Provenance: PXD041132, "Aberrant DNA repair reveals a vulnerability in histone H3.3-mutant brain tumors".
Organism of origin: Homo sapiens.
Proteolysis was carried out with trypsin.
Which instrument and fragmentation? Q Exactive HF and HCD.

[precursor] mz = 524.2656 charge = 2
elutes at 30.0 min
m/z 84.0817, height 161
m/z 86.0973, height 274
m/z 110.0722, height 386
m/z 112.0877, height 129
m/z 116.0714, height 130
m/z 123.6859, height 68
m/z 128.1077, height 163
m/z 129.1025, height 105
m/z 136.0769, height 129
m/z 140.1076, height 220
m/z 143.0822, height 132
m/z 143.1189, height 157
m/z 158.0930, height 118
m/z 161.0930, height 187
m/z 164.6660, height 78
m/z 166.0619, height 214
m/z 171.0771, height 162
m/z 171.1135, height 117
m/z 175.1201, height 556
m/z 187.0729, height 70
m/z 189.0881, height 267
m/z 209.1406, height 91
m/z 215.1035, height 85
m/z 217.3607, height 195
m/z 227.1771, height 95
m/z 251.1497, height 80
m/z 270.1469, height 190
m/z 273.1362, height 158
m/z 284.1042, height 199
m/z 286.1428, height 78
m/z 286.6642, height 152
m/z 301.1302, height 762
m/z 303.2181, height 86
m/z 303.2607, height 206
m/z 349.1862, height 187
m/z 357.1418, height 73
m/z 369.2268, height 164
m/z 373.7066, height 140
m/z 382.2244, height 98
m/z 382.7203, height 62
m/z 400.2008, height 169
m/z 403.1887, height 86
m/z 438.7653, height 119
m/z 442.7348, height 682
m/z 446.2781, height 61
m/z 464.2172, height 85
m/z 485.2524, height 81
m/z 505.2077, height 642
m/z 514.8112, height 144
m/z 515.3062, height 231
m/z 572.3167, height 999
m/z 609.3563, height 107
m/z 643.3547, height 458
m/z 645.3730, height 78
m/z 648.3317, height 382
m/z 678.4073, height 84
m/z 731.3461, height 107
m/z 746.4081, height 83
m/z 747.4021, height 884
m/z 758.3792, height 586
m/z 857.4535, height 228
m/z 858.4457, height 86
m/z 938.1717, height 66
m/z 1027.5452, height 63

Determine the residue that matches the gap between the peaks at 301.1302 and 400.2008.
Spacing 99.0706 -> valine (V), residue mass 99.0684.

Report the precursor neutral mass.
1046.517 Da, i.e. (m/z − 1.00728) × 2.

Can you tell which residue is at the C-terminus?
That is arginine (R).

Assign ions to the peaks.
mz,ion
175.1201,y1
349.1862,y3
464.2172,y4
648.3317,y5
747.4021,y6
442.7348,y7^2+
301.1302,b2
400.2008,b3
158.0930,y1-NH3
273.1362,a2
110.0722,imm. H
112.0877,imm. R-NH3
136.0769,imm. Y

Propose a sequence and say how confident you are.
1. YHVK(+56.03)DSSR (probable)

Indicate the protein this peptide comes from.
Eukaryotic translation initiation factor 3 subunit D (EIF3D, O15371), residues 455 to 462.

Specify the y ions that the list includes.
y1, y3, y4, y5, y6 and y7.